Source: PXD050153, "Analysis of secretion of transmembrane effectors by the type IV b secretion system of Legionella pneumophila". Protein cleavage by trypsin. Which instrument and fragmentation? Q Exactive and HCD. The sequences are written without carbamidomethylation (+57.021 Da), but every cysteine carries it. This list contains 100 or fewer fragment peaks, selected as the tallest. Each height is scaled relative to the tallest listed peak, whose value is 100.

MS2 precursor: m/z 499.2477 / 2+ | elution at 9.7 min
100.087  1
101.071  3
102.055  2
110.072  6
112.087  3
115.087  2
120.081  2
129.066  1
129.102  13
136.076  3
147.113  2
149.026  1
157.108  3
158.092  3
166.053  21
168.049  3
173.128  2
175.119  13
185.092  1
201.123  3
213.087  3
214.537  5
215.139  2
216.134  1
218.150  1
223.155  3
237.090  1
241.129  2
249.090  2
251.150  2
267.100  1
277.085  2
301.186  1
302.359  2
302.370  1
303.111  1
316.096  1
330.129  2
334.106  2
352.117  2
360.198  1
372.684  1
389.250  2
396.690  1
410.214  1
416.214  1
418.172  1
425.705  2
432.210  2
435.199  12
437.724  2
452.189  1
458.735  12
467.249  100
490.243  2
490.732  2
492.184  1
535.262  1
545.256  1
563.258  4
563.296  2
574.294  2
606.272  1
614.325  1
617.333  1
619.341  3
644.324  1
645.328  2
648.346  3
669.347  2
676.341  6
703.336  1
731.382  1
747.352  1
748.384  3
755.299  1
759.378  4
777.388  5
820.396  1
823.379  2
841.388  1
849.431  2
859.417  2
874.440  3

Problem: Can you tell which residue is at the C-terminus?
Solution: R (arginine).

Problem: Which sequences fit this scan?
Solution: RYDQLM[Oxidation]R
ID confidence: secure

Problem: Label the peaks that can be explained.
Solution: 101.071 (imm Q), 112.087 (imm R-17), 136.076 (imm Y), 157.108 (y1-18), 158.092 (y1-17), 175.119 (y1), 418.172 (b3-17), 435.199 (b3), 467.249 (p-64^2), 490.243 (p-18^2), 490.732 (p-17^2), 535.262 (a4), 563.258 (b4), 563.296 (y4), 614.325 (y5-64), 648.346 (a5), 676.341 (b5), 759.378 (b6-64), 777.388 (y6-64), 823.379 (b6), 841.388 (y6)

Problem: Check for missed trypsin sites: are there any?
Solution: The number of missed sites is 1: after R1.